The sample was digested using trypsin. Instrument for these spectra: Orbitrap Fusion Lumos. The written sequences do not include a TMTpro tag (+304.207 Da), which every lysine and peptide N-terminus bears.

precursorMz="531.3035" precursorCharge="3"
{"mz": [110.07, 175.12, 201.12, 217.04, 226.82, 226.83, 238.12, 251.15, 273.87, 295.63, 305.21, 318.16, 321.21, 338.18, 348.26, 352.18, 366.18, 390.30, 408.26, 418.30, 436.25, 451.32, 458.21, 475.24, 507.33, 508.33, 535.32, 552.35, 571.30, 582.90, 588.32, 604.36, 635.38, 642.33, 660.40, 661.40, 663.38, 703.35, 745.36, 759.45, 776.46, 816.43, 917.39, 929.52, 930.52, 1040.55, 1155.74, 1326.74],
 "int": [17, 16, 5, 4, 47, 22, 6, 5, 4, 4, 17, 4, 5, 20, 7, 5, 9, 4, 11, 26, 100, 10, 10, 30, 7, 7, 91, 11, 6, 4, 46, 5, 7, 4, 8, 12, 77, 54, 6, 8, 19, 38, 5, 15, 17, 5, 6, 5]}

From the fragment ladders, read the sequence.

For the precursor at m/z 531.3035 in charge state 3+, the neutral mass is 1590.889 Da.

y series, reading in from the C-terminus, initial value water plus a proton (19.018):
y1 175.12: +156.10 = R
y2 338.18: +163.06 = Y
y3 475.24: +137.06 = H
y4 588.32: +113.08 = L/I
y5 703.35: +115.03 = D
y6 816.43: +113.08 = L/I
y7 929.52: +113.09 = L/I
Spacing between the final y ion and MH+: 662.38 = a gap, not read here

b series, read from the N-terminus, starting from a proton (1.007):
b1 436.25: +435.24 = M with the terminal +304.21
b2 535.32: +99.07 = V
b3 663.38: +128.06 = Q
b4 776.46: +113.08 = L/I

The match is MVQLLDIHYR (calculated mass 1590.888 Da). Caveat: nothing in these steps tells L from I.

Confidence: very high
Peaks accounted for:
y1: 175.12
y2: 338.18
y3: 475.24
y3(2+): 238.12
y4: 588.32
y5: 703.35
y5(2+): 352.18
y6: 816.43
y7: 929.52
b1: 436.25
b2: 535.32
b3: 663.38
b4: 776.46
y3-17: 458.21
y4-17: 571.30
y8-17: 1040.55
a1: 408.26
a2: 507.33
a3: 635.38
internal IH: 251.15
internal DIH: 366.18
H immonium: 110.07
whole tag: 305.21
y7 M+1: 930.52